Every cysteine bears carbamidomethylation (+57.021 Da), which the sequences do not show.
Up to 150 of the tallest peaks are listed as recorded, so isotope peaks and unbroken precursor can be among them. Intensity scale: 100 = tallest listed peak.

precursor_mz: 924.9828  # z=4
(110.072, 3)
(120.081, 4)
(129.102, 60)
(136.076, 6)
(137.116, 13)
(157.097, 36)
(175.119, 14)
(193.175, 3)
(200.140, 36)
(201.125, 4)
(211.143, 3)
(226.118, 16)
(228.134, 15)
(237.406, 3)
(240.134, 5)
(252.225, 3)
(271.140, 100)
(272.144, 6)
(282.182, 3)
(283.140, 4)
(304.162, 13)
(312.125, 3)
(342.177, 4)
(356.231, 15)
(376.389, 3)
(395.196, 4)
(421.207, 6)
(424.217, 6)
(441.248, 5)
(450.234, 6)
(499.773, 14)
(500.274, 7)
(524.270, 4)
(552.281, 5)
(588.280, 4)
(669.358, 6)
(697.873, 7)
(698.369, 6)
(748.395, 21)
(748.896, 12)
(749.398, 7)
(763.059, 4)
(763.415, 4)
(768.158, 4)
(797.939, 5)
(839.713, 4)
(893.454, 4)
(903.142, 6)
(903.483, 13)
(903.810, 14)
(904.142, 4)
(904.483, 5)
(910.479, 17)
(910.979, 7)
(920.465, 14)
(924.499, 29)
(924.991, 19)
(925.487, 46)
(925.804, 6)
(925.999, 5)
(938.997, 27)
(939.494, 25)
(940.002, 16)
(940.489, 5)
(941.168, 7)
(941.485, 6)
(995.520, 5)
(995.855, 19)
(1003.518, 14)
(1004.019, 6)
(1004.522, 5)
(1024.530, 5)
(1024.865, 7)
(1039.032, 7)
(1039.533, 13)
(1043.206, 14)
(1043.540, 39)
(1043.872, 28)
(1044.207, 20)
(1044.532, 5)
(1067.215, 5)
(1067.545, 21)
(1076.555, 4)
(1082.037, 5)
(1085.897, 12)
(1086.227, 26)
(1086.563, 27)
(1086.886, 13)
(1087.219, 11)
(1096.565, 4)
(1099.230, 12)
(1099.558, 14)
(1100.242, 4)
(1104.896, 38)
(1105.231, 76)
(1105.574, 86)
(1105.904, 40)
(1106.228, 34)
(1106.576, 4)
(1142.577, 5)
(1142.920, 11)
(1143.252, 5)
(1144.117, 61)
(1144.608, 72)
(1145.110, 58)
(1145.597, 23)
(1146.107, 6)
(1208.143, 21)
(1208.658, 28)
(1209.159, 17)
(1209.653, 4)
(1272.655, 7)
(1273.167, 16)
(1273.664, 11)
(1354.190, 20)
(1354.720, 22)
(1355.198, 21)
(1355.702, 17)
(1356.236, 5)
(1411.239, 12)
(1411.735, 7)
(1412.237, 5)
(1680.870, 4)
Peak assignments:
m/z 129.102: a2
m/z 136.076: Imm-Y
m/z 157.097: b2
m/z 175.119: y1
m/z 200.140: internal NI-CO
m/z 201.125: internal VT
m/z 211.143: internal PL
m/z 226.118: internal PQ
m/z 228.134: internal NI
m/z 240.134: internal PAA
m/z 271.140: b3
m/z 272.144: b3 iso1
m/z 282.182: internal PLA
m/z 283.140: internal GPQ
m/z 304.162: y2
m/z 342.177: internal NIGG
m/z 421.207: internal YEK
m/z 424.217: b5-NH3
m/z 441.248: b5
m/z 450.234: y8 2+
m/z 499.773: y9 2+
m/z 500.274: y9 2+ iso1
m/z 552.281: b7-NH3
m/z 669.358: y12 2+
m/z 697.873: y13 2+
m/z 698.369: y13 2+ iso1
m/z 748.395: y14 2+
m/z 748.896: y14 2+ iso1
m/z 749.398: y14 2+ iso2
m/z 763.059: y22 3+
m/z 797.939: y15 2+
m/z 903.142: y25 3+
m/z 903.483: y25 3+ iso1
m/z 903.810: y25 3+ iso2
m/z 904.142: y25 3+ iso3
m/z 910.479: b18 2+
m/z 910.979: b18 2+ iso1
m/z 920.465: precursor-NH3 4+
m/z 938.997: y18 2+
m/z 939.494: y18 2+ iso1
m/z 940.002: y18 2+ iso2
m/z 1003.518: y19 2+
m/z 1004.019: y19 2+ iso1
m/z 1004.522: y19 2+ iso2
m/z 1039.032: y20 2+
m/z 1039.533: y20 2+ iso1
m/z 1043.206: y29 3+
m/z 1043.540: y29 3+ iso1
m/z 1043.872: y29 3+ iso2
m/z 1044.207: y29 3+ iso3
m/z 1085.897: y31 3+
m/z 1086.227: y31 3+ iso1
m/z 1086.563: y31 3+ iso2
m/z 1104.896: y32 3+
m/z 1105.231: y32 3+ iso1
m/z 1105.574: y32 3+ iso2
m/z 1105.904: y32 3+ iso3
m/z 1142.577: y33 3+
m/z 1142.920: y33 3+ iso1
m/z 1143.252: y33 3+ iso2
m/z 1144.117: y22 2+
m/z 1208.143: y23 2+
m/z 1272.655: y24 2+
m/z 1273.167: y24 2+ iso1
m/z 1273.664: y24 2+ iso2
m/z 1354.190: y25 2+
Sequences that fit:
#1 GVNIGGAGSYIYEKPLAEGPQVTGPIEVPAARAEER isolated at M+1 - 90%
Calculated mass: 3694.8955 Da; Explained intensity: 64%; From protein: Cysteine-rich protein 2 (CRIP2, P52943); Position in protein: 66-101; Residues the ladder does not order: G1-V2, G6-A7, G8-I11, P15-L16, G19-Q21, P25-E27, P29-E34

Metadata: Sample from Homo sapiens. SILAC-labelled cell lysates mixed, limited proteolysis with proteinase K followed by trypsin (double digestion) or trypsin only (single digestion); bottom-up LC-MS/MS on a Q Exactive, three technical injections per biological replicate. Sample details: strain: MCF-7; material: cell lysate; method: SILAC, Q Exactive; silac pair: MCF-7 vs MCF-7 control. enzyme=trypsin. MS2 fragmentation method: HCD.